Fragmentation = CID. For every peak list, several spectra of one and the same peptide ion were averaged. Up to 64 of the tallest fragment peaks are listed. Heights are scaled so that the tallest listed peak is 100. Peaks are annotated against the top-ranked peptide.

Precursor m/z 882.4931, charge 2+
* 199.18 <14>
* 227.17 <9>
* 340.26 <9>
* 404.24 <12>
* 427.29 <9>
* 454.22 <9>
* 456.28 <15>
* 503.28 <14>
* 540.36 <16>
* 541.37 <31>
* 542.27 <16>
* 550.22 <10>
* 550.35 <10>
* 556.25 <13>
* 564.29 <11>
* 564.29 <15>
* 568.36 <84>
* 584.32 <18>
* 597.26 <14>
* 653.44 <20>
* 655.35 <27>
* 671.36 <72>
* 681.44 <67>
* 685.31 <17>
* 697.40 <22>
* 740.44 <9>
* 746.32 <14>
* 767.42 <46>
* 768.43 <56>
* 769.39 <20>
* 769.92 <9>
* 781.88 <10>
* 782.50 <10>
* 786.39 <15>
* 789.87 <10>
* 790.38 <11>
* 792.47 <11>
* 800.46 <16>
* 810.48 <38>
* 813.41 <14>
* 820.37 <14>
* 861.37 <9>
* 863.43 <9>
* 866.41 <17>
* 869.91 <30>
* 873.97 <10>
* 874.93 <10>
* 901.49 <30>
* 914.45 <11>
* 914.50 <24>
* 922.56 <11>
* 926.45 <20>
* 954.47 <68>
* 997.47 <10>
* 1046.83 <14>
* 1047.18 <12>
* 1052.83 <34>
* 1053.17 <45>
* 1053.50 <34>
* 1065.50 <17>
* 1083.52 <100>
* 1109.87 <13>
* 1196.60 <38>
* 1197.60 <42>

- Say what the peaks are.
  y4 = 503.28; y6 +PA = 671.36; y7 +D = 786.39; y9 +AP = 954.47; y10 +E = 1083.52; y10²⁺ = 542.27; y11 +L = 1196.60; y12²⁺ +L = 655.35; y14²⁺ +LD = 769.39; b2 +LL = 227.17; b3 +L = 340.26; b5 +DL = 568.36; b6 +L = 681.44; b7 +E = 810.48; y8-NH3 = 866.41; y10-H2O = 1065.50; b5-H2O = 550.35; b7-H2O = 792.47; a2 = 199.18; a5 = 540.36; a6 = 653.44; a7 = 782.50; prec-NH3²⁺ = 873.97; y11 iso1 = 1197.60

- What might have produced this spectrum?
  LLLDLLEAPDPANLEK
Confidence in the match: confident